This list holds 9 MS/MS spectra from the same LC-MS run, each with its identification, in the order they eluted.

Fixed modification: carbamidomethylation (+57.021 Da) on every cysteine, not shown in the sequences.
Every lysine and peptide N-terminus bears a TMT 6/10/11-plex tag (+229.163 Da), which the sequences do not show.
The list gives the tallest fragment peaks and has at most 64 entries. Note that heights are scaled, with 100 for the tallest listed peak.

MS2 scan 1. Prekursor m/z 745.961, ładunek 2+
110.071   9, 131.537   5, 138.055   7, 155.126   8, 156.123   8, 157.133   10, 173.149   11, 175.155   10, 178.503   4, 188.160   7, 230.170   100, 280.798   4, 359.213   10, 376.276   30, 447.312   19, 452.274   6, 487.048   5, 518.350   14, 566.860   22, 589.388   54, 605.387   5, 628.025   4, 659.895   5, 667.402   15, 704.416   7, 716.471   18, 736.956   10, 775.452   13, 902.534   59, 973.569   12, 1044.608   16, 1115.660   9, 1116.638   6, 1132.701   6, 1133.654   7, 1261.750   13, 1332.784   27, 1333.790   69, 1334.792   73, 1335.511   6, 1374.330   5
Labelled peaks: y1 376.276, y2 447.312, y3 518.350, y4 589.388, y5 704.416, y6 775.452, y7 1132.701, y7++ 566.860, b1 359.213, b2 716.471, b4 902.534, b5 973.569, b6 1044.608, prec-H2O++ 736.956, tag ion 230.170
Likeliest peptide: EKADAAAK
Certainty: high, 99%
PTMs: only the fixed ones; Theoretical neutral mass: 1489.9073 Da; Protein match: Inter-alpha-trypsin inhibitor heavy chain H1 (ITIH1, A0A8I3Q1V1); Location: 584-591

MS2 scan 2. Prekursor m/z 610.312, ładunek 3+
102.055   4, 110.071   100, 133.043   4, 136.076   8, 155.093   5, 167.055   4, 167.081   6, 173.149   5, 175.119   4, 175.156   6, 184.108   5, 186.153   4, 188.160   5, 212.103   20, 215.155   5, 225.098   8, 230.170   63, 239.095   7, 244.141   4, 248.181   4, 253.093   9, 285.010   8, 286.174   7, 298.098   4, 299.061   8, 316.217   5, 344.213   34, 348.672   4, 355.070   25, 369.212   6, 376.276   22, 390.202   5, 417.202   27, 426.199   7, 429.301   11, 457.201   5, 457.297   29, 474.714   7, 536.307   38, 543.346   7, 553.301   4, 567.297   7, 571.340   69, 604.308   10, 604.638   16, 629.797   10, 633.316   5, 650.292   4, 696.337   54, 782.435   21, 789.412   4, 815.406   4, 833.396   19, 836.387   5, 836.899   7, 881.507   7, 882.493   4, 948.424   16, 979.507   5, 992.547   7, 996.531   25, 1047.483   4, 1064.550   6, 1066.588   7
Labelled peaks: y1 376.276, y2 536.307, y3 696.337, y3++ 348.672, y4 833.396, y4++ 417.202, y5 948.424, y5++ 474.714, y6 1047.483, y8++ 629.797, b1 344.213, b2 457.297, b3 571.340, b5 782.435, b6 881.507, b7 996.531, b8++ 567.297, b7-NH3 979.507, a1 316.217, a2 429.301, a3 543.346, prec-H2O+++ 604.308, prec-NH3+++ 604.638, int NP-CO 184.108, int NP 212.103, int DH-CO 225.098, int DH 253.093, int HC 298.098, int PNVD 426.199, immonium H 110.071, immonium C(cam) 133.043, tag ion 230.170
Likeliest peptide: NINPNVDHCCK
Certainty: high, 99%
PTMs: only the fixed ones; Theoretical neutral mass: 1827.9126 Da; Protein match: Afamin (AFM, A0A8C0NVT8); Location: 490-500

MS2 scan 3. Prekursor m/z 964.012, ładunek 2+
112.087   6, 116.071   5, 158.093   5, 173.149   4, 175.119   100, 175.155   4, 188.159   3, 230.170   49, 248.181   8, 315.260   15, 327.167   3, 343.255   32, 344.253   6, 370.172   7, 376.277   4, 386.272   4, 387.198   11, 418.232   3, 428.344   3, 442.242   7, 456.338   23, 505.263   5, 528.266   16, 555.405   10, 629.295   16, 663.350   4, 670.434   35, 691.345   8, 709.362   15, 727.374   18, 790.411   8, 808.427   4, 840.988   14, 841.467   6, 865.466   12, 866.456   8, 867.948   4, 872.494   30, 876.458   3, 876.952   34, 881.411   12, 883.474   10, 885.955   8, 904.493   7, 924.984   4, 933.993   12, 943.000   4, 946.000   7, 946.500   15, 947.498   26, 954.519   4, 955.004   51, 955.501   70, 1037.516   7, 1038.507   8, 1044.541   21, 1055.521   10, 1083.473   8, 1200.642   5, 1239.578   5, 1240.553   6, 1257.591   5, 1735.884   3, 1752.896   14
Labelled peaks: y1 175.119, y3 387.198, y7 727.374, y8 883.474, y8++ 442.242, y10 1055.521, y10++ 528.266, y12 1257.591, y12++ 629.295, b1 343.255, b2 456.338, b3 555.405, b4 670.434, b6 872.494, b8 1044.541, b9 1200.642, b15 1752.896, b15++ 876.952, y1-NH3 158.093, y3-NH3 370.172, y7-H2O 709.362, y8-H2O 865.466, y8-NH3 866.456, y10-H2O 1037.516, y12-H2O 1239.578, y12-NH3 1240.553, b15-NH3 1735.884, b15-H2O++ 867.948, a1 315.260, a2 428.344, prec-H2O++ 955.004, prec-NH3++ 955.501, immonium R-NH3 112.087, tag ion 230.170
Likeliest peptide: LLVDSDGDRPSGVPDR
Certainty: high, 99%
PTMs: only the fixed ones; Theoretical neutral mass: 1926.0010 Da

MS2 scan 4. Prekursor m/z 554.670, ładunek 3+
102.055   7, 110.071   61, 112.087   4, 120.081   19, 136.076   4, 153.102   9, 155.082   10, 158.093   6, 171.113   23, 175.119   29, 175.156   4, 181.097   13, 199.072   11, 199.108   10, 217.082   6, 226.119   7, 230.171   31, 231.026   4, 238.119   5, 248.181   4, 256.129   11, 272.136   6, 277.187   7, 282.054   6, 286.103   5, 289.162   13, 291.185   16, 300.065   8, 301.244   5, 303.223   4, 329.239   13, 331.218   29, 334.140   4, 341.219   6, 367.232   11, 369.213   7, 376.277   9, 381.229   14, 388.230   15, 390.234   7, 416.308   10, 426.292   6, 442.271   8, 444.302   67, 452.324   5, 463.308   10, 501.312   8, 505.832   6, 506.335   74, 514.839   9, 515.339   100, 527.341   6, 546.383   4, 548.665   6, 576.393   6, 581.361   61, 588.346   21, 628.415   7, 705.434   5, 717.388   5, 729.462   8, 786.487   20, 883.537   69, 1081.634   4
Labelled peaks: y1 175.119, y5 628.415, y6 729.462, y7 786.487, y8 883.537, y8++ 442.271, y10 1081.634, b1 331.218, b2 444.302, b3 581.361, b3++ 291.185, b5++ 390.234, y1-NH3 158.093, b2-H2O 426.292, b5-H2O++ 381.229, a1 303.223, a2 416.308, prec-H2O+++ 548.665, int PG 155.082, int PT-CO 171.113, int PT-H2O 181.097, int PT 199.108, int TPG-H2O 238.119, int TPG 256.129, int LVQ 341.219, int PGTL 369.213, immonium H 110.071, immonium R-NH3 112.087, tag ion 230.171
Likeliest peptide: TLHPTPGTLVQLR
Certainty: high, 99%
PTMs: only the fixed ones; Theoretical neutral mass: 1660.9827 Da; Protein match: Alpha-1-B glycoprotein (A1BG, A0A8I3MIF9); Location: 410-422

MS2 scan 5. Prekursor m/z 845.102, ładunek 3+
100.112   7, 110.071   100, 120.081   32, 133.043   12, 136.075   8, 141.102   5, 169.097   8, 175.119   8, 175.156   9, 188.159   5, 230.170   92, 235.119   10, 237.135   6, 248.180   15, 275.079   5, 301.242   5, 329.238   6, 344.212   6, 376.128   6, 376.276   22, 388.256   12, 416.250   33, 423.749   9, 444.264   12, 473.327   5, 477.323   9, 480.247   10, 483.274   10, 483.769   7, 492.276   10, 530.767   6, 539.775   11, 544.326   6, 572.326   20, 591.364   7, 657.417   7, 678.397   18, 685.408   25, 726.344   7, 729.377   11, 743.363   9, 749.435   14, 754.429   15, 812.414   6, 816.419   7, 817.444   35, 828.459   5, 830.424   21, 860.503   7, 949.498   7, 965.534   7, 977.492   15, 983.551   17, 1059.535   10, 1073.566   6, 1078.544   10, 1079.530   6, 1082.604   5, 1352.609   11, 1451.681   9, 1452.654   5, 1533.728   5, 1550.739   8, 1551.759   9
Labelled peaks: y1 376.276, y2 477.323, y3 591.364, y4 678.397, y5 749.435, y6++ 423.749, y7 983.551, y7++ 492.276, y8 1082.604, y17++ 1059.535, b1 416.250, b4 729.377, b5 830.424, b6 977.492, b7 1078.544, b9 1352.609, b10 1451.681, b11 1550.739, y7-H2O 965.534, y7-H2O++ 483.274, y7-NH3++ 483.769, b5-H2O 812.414, b11-NH3 1533.728, a1 388.256, a6 949.498, int PA-CO 141.102, int PA 169.097, int HP 235.119, int VH 237.135, int CN 275.079, int TCN 376.128, immonium H 110.071, immonium F 120.081, immonium C(cam) 133.043, tag ion 230.170
Likeliest peptide: WPSETFTCNVVHPASNTK
Certainty: high, 99%
PTMs: only the fixed ones; Theoretical neutral mass: 2532.2837 Da

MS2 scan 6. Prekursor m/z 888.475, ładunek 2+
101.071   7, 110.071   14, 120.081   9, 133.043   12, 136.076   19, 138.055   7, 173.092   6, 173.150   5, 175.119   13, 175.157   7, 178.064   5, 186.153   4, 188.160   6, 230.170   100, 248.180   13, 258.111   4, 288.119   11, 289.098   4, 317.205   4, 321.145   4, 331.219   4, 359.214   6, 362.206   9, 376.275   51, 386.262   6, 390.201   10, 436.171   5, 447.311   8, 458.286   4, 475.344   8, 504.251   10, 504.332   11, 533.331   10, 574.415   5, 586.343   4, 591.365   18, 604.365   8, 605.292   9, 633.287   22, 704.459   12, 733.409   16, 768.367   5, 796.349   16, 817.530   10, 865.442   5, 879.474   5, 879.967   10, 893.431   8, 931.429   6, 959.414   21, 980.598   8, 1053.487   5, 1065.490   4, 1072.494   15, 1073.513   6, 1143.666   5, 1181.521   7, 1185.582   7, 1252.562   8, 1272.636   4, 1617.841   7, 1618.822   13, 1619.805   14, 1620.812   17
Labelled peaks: y1 376.275, y2 447.311, y3 504.332, y4 591.365, y5 704.459, y6 817.530, y7 980.598, y8 1143.666, b1 390.201, b2 504.251, b3 633.287, b4 796.349, b5 959.414, b6 1072.494, b7 1185.582, a1 362.206, a3 605.292, prec-H2O++ 879.474, prec-NH3++ 879.967, immonium C(cam) 133.043, immonium Y 136.076, tag ion 230.170
Likeliest peptide: CNEYYLLSGAK
Certainty: high, 99%
PTMs: only the fixed ones; Theoretical neutral mass: 1774.9330 Da

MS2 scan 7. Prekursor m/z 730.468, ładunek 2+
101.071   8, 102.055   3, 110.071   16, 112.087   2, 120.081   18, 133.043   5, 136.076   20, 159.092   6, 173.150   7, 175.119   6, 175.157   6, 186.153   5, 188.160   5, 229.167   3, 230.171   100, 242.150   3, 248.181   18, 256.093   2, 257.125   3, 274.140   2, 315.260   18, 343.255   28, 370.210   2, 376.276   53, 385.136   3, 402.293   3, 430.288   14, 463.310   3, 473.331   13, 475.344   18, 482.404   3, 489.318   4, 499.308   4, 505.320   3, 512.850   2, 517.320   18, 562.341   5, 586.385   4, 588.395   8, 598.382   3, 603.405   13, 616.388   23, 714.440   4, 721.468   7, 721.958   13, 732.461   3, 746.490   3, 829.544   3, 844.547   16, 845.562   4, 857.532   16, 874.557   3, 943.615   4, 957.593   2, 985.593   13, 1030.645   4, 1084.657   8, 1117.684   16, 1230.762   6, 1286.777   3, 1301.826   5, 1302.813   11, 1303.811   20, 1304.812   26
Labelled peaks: y1 376.276, y2 475.344, y3 603.405, y5 844.547, y6 943.615, y7 1030.645, y8 1117.684, b1 343.255, b2 430.288, b3 517.320, b4 616.388, b6 857.532, b7 985.593, b8 1084.657, y4-NH3 714.440, b3-H2O 499.308, b4-H2O 598.382, a1 315.260, a2 402.293, a4 588.395, a7 957.593, prec-H2O++ 721.468, prec-NH3++ 721.958, int LQ 242.150, int QQ 257.125, int SSV 274.140, int LQQ 370.210, immonium Q 101.071, tag ion 230.171
Likeliest peptide: LSSVLQQVK
Certainty: high, 99%
PTMs: only the fixed ones; Theoretical neutral mass: 1458.9176 Da; Protein match: Apolipoprotein B (APOB, A0A8I3S4D1); Location: 2372-2380

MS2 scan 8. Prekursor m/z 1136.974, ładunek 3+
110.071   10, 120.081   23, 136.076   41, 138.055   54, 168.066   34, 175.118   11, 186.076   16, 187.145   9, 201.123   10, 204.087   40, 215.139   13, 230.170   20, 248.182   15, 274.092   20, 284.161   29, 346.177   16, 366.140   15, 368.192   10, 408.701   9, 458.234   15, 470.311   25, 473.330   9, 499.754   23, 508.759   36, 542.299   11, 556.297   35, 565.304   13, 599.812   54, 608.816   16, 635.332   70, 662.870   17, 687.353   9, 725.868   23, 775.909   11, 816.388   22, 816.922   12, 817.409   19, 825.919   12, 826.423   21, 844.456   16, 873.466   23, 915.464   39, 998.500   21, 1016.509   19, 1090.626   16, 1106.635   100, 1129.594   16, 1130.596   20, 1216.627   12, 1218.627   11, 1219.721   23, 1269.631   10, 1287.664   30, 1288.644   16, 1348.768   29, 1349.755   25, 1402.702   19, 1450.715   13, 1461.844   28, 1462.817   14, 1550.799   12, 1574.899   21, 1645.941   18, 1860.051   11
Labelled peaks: y1 175.118, y4 470.311, y10 1106.635, y11 1219.721, y12 1348.768, y13 1461.844, y15 1645.941, b5 687.353, b6 816.388, b7 915.464, b8 1016.509, b9 1129.594, b10 1216.627, b11 1287.664, b12 1450.715, b8-H2O 998.500, b11-H2O 1269.631, immonium H 110.071, immonium Y 136.076, tag ion 230.170, b9 isotope 1130.596
Likeliest peptide: GGVEDEVTLSAYVTIALLEIPLSTTHPVVR
Certainty: fairly high, 90%
PTMs: only the fixed ones; Theoretical neutral mass: 3407.8755 Da; Protein match: Alpha-2-macroglobulin (A2M, A0A8C0PDB0); Location: 1094-1123

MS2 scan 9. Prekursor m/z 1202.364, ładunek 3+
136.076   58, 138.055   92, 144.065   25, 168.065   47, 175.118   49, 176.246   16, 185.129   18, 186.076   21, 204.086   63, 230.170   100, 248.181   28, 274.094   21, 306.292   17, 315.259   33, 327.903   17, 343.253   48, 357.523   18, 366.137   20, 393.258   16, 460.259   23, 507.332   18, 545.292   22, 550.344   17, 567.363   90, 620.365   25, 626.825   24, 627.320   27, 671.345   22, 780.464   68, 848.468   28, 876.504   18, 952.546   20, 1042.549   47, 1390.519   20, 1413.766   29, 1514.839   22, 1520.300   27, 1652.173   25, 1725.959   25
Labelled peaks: y1 175.118, y5 567.363, y7 780.464, y9 1042.549, y11 1514.839, b1 343.253, b3 620.365, b5 848.468, y5-NH3 550.344, a1 315.259, immonium Y 136.076, tag ion 230.170
Likeliest peptide: LYNVEATSYALLALLLLKDFDNVPPVVR
Certainty: fairly high, 90%
PTMs: only the fixed ones; Theoretical neutral mass: 3604.0686 Da; Protein match: Complement C3 (C3, A0A8C0NYP3); Location: 1277-1304

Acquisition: Species: Canis lupus. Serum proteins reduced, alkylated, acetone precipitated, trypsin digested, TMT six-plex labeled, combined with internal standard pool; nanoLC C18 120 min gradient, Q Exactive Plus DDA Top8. Sample conditions: material: serum. Protease for the digest: trypsin.